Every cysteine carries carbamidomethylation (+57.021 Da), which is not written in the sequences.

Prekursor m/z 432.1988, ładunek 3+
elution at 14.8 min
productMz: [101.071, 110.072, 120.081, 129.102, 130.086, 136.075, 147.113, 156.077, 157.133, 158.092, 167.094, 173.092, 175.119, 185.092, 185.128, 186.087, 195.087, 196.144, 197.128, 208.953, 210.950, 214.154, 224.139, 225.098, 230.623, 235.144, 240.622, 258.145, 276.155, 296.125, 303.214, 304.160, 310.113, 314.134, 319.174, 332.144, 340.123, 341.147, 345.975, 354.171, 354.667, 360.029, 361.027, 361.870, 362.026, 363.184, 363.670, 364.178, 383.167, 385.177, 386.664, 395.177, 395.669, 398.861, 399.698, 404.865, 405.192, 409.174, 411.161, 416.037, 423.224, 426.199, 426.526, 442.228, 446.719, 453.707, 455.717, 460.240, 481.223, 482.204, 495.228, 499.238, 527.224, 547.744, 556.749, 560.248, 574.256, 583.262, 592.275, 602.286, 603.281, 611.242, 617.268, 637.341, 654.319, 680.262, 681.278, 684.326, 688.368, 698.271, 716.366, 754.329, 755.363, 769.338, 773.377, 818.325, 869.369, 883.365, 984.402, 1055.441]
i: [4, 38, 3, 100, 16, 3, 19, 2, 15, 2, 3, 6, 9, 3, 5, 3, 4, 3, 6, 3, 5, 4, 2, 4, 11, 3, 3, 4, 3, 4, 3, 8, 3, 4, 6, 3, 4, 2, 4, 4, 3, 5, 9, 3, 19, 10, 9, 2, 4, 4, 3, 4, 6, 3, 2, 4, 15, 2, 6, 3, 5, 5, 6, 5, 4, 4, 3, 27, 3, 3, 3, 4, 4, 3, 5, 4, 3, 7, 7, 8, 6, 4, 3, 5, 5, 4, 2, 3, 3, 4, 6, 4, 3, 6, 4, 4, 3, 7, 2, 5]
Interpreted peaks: 147.113 is y1; 276.155 is y2; 363.184 is y3; 460.240 is y4; 230.623 is y4++; 654.319 is y6; 385.177 is y7++; 453.707 is y8++; 527.224 is y9++; 129.102 is y1-H2O; 130.086 is y1-NH3; 258.145 is y2-H2O; 173.092 is y3-H2O++; 442.228 is y4-H2O; 495.228 is y9-CH4SO++; 224.139 is b2-H2O; 818.325 is b7-NH3; 409.174 is b7-H2O++; 101.071 is a1; 214.154 is a2; 426.199 is precursor-H2O+++; 426.526 is precursor-NH3+++; 296.125 is internal-PSE-H2O; 310.113 is internal-HN[Deamidated]G; 314.134 is internal-PSE; 110.072 is imm(H)
Proposed sequence: QLM[Oxidation]HN[Deamidated]GHPSEK
P(correct): 98%
Formula: C53H83N17O19S
Calculated mass: 1293.5772 Da
Precursor mass error: -2.0 ppm
Taxon: Mus musculus

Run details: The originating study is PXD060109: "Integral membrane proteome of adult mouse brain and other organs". The sample under study is from Mus musculus. The protease used was trypsin.